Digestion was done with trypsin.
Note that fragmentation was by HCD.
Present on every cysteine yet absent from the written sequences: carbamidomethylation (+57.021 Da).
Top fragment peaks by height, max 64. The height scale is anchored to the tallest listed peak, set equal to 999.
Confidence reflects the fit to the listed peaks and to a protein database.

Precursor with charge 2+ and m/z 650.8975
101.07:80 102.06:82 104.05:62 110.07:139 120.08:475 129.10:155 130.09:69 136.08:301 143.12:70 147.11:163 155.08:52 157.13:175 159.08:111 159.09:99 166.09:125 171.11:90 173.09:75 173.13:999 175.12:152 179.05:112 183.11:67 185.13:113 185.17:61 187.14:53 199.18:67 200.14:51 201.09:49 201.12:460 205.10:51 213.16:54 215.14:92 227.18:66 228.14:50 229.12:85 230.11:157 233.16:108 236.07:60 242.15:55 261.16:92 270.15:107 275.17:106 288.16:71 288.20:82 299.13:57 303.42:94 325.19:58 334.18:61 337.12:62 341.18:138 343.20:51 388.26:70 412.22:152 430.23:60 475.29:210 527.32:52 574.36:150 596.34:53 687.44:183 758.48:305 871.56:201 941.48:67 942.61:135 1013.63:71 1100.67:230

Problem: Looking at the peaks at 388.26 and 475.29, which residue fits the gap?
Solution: The residue matching the gap of 87.03 is serine (S), residue mass 87.03.

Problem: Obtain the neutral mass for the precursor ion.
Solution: Neutral mass = 2 × (m/z − 1.00728) = 1299.780 Da.

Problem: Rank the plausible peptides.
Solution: SISAALALVSLGAK
Est. probability: 90%
Next best: SISAALAIVSLGAK 10%

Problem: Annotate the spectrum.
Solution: 129.10 y1-H2O, 130.09 y1-NH3, 143.12 LG-CO internal, 147.11 y1, 157.13 AL-CO internal, 159.08 SA internal, 171.11 LG internal, 173.13 a2, 183.11 b2-H2O, 185.13 AL internal, 185.17 LV-CO internal, 200.14 y2-H2O, 201.12 b2, 213.16 LV internal, 230.11 SAA internal, 242.15 LGA internal, 270.15 b3-H2O, 275.17 y3, 288.16 b3, 341.18 b4-H2O, 343.20 ISAA internal, 388.26 y4, 412.22 b5-H2O, 430.23 b5, 475.29 y5, 574.36 y6, 596.34 b7-H2O, 687.44 y7, 758.48 y8, 871.56 y9, 942.61 y10, 1013.63 y11, 1100.67 y12

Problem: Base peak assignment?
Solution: The ion a2 accounts for m/z 173.13: the first 2 residues (SI), charge 1+, minus CO.